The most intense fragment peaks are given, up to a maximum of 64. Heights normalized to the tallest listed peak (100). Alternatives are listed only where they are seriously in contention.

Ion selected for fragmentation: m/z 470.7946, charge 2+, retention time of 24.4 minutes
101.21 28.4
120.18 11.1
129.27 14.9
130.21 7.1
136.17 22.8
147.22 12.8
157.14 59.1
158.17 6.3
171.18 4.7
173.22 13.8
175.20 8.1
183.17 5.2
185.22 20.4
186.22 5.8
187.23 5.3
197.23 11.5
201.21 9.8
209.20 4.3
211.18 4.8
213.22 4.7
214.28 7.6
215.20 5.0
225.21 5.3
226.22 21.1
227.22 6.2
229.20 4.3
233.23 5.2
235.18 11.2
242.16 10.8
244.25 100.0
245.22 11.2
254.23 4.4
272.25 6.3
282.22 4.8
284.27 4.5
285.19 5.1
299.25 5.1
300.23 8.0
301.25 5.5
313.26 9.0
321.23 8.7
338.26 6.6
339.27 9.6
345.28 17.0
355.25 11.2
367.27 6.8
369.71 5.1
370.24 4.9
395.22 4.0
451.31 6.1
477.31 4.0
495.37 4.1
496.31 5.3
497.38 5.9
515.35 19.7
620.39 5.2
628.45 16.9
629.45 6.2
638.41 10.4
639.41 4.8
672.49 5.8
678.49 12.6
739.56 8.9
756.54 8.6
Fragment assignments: 244.25 = y2; 157.14 = a2; 226.22 = y2-H2O; 185.22 = b2; 515.35 = y5; 345.28 = y3; 628.45 = y6; 147.22 = y1; 313.26 = b3; 756.54 = y7; 629.45 = y6 iso1; 497.38 = y5-H2O; 285.19 = a3
Possible peptides: {"ALQLGLTPK": "99%"}
Mods: none | Theoretical neutral mass: 939.5753 Da | Mass error: -0.7 ppm | Matched intensity: 43% | Bonds covered: 6 of 8 | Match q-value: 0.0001 | Protein: acetyl-CoA C-acyltransferase (551775, A0A7M7RCD8) | Protein positions: 315-323 | Stretches of unproven order: A1-L2, G5-L6

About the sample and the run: The sample derives from Apis mellifera. Hemolymph hemocytes pelleted, washed with EDTA-DPBS or EDTA-ABC, cell-surface shaving with trypsin 1 h at 37°C, supernatant further digested 16 h, Omix tip cleanup; nano LC (uPAC column) on Orbitrap Exploris 240, 60 min DDA shotgun. Recorded for this sample: material: hemocytes; extract: cell-surface tryptic shaving peptides. Digestion of the proteins employed trypsin. Mass spectrometer Orbitrap Exploris 240, fragmentation HCD. Expect fragment mass errors of up to 0.5 m/z.